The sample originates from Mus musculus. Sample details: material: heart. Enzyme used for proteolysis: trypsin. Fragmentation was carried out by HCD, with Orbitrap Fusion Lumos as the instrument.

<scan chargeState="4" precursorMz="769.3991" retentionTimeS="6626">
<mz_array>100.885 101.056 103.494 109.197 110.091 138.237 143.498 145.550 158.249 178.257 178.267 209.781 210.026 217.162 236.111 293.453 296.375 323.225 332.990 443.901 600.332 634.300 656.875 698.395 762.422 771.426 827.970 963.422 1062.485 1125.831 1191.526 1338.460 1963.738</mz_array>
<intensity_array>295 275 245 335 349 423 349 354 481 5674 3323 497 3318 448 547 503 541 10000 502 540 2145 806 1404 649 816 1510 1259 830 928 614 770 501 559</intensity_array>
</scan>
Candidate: (+304.21)-K(+304.21)MESDLTQLQTEVEEAVQECR - highly likely
PTMs: a TMTpro tag on the N-terminus and a TMTpro tag on K1
Calculated mass: 3073.5557 Da
Precursor mass error: +3.8 ppm
Protein: Myosin-6 (Myh6, Q02566)
Observed mass: 3073.567 Da
Peak labels: b5++ (600.33) | b8++ (771.43) | b6++ (656.88) | b9++ (827.97) | y9+ (1062.49) | y8+ (963.42) | b8-H2O++ (762.42) | y5+ (634.30) | y10+ (1191.53) | b7-H2O++ (698.40)